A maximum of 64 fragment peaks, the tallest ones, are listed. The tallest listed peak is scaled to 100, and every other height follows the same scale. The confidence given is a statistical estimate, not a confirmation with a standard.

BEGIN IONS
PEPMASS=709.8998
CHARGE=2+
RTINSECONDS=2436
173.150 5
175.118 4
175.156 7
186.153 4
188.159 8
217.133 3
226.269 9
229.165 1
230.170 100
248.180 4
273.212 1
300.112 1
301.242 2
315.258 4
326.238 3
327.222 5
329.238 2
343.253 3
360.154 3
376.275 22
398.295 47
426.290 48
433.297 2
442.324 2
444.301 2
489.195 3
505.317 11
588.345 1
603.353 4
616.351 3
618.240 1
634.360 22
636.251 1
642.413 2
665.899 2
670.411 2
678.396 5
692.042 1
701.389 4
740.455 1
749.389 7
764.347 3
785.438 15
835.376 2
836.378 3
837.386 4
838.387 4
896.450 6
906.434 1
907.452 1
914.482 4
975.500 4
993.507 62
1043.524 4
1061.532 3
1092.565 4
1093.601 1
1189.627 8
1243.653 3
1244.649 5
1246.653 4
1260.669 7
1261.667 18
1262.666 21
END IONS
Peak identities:
| m/z | ion |
|---|---|
| 376.275 | y1 |
| 505.317 | y2 |
| 634.360 | y3 |
| 749.389 | y4 |
| 896.450 | y5 |
| 993.507 | y6 |
| 1092.565 | y7 |
| 327.222 | b1 |
| 426.290 | b2 |
| 670.411 | b4 |
| 785.438 | b5 |
| 914.482 | b6 |
| 1043.524 | b7 |
| 616.351 | y3-H2O |
| 975.500 | y6-H2O |
| 398.295 | a2 |
| 642.413 | a4 |
| 701.389 | precursor-NH3(2+) |
| 360.154 | internal-PFD |
| 489.195 | internal-PFDE |
| 618.240 | internal-PFDEE |
| 230.170 | whole tag |
Hits: {"(tmt)-PVPFDEEK(tmt)": "firm, 99%"}
Modifications: a TMT 6/10/11-plex tag on the N-terminus and a TMT 6/10/11-plex tag on K8
Elemental formula: C60[13C]8H105N11[15N]2O19
Theoretical neutral mass: 1417.7859 Da
Bond coverage: 7 of 7
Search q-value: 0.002

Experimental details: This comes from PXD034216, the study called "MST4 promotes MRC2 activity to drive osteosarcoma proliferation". The sample was prepared from Homo sapiens. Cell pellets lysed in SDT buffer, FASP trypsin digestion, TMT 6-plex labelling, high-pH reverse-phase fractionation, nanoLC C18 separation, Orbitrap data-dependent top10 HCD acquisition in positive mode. Sample details: strain: SaOS-2; material: osteosarcoma cells; tmt mix: MST4 overexpression and empty vector control, three replicates each. Proteins were digested with trypsin. MS instrument: Orbitrap Fusion | fragmentation: HCD.